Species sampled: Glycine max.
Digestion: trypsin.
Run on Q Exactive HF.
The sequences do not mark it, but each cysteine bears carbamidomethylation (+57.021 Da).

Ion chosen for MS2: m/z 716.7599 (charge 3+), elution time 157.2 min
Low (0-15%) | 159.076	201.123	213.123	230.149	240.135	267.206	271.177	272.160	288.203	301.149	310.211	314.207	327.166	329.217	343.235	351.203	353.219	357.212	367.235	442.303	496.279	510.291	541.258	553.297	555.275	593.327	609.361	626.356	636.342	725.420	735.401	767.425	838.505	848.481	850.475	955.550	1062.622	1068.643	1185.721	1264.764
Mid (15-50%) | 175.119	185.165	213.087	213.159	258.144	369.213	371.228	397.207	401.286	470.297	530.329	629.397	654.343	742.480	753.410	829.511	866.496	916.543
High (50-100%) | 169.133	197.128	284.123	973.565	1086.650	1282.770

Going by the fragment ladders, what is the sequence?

Precursor m/z = 716.7599, charge = 3+, neutral mass = 2147.258 Da.

y ladder as read from the C-terminus, with water plus a proton (19.018) as the base:
y1 175.119: +156.101 = R
y2 288.203: +113.084 = L/I
y3 401.286: +113.083 = L/I
y4 530.329: +129.043 = E
y5 629.397: +99.068 = V
y6 742.480: +113.083 = L/I
y7 829.511: +87.031 = S
y8 916.543: +87.032 = S
y9 973.565: +57.022 = G
y10 1086.650: +113.085 = L/I
y11 1185.721: +99.071 = V
y12 1282.770: +97.049 = P
Remaining mass between the last y ion and MH+: 865.50 = a gap (residues unknown)

b ladder as read from the N-terminus, with a proton (1.007) as the base:
b2 213.159: +212.152 = possibly L/I + V (order not shown)
b3 314.207: +101.048 = T
b4 371.228: +57.021 = G
b5 470.297: +99.069 = V
b ion 753.410: +283.113 = possibly P + W (order not shown)
b ion 866.496: +113.086 = L/I
b ion 1062.622: +196.126 = possibly P + V (order not shown)

These singly charged ions give only part of the sequence: [212.152 Da]TGV[283.113 Da]LPVLGSSLVELLR. Any L could be I.

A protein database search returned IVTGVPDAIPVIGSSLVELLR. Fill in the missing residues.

IV accounts for the 212.152 gap (calc. 212.152).
PDA accounts for the 283.113 gap (calc. 283.117).
Calculated mass 2147.257 Da; observed 2147.258 Da.

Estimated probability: 99%
Fragment annotation:
* 175.119 = y1
* 288.203 = y2
* 401.286 = y3
* 530.329 = y4
* 629.397 = y5
* 742.480 = y6
* 829.511 = y7
* 916.543 = y8
* 973.565 = y9
* 1086.650 = y10
* 1185.721 = y11
* 1282.770 = y12
* 213.159 = b2
* 314.207 = b3
* 371.228 = b4
* 470.297 = b5
* 753.410 = b8
* 866.496 = b9
* 1062.622 = b11
* 271.177 = y2-NH3
* 955.550 = y9-H2O
* 1068.643 = y10-H2O
* 1264.764 = y12-H2O
* 353.219 = b4-H2O
* 735.401 = b8-H2O
* 848.481 = b9-H2O
* 185.165 = a2
* 343.235 = a4
* 442.303 = a5
* 725.420 = a8
* 838.505 = a9
* 159.076 = int(TG)
* 169.133 = int(VP-CO)
* 197.128 = int(VP)
* 201.123 = int(VT)
* 213.087 = int(PD)
* 240.135 = int(VTG-H2O)
* 258.144 = int(VTG)
* 284.123 = int(PDA)
* 310.211 = int(IPV)
* 357.212 = int(VTGV)
* 367.235 = int(PVIG)
* 397.207 = int(PDAI)
* 593.327 = int(PDAIPV)